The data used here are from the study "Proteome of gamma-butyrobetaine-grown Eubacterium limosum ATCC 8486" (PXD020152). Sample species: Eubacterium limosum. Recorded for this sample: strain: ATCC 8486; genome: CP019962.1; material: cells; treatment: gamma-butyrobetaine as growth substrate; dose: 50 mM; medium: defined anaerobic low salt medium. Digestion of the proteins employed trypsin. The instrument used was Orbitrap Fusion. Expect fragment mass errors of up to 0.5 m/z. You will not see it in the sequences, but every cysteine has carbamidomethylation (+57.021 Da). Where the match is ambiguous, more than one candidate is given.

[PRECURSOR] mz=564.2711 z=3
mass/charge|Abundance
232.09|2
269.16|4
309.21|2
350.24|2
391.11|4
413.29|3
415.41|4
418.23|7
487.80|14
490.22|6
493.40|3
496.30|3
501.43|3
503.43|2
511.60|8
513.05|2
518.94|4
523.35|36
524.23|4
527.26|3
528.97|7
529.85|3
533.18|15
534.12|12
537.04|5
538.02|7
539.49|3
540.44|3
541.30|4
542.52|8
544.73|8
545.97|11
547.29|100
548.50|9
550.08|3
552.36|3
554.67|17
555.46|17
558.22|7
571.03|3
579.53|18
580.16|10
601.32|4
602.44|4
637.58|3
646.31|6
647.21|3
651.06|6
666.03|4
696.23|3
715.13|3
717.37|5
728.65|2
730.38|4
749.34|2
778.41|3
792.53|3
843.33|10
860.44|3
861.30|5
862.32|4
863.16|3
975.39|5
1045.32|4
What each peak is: y2 = 232.09 | y4 = 418.23 | b8^2+ = 487.80 | y5 = 533.18 | b10^2+ = 580.16 | y6 = 646.31 | y7 = 717.37 | b7-H2O = 843.33 | b7 = 861.30
Best candidate: LEDCETILALDGEGR - 90%
Modifications: only the fixed ones; Mass error: +2.1 ppm; Intensity explained: 15%; Cleavages seen: 6 of 14; Residues whose order the peaks leave open: L1-I7, G12-E13, G14-R15